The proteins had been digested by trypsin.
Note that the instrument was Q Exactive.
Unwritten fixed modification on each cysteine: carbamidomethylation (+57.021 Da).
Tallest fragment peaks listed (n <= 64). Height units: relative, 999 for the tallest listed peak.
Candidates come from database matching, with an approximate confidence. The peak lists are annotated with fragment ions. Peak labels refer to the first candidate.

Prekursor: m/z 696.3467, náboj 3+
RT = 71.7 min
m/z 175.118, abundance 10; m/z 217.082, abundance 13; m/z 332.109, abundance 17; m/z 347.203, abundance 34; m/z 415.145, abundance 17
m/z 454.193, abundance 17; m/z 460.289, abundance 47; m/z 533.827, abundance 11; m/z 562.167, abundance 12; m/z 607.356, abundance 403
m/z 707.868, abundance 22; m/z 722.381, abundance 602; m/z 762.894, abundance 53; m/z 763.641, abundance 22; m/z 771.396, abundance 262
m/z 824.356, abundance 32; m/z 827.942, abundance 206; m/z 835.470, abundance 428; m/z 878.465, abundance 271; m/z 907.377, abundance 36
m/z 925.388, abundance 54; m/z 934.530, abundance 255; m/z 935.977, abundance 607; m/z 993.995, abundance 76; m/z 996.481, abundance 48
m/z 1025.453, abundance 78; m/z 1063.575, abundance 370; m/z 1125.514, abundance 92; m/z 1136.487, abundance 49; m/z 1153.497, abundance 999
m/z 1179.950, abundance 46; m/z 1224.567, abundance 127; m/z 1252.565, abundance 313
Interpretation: none found
Observed mass: 2086.018 Da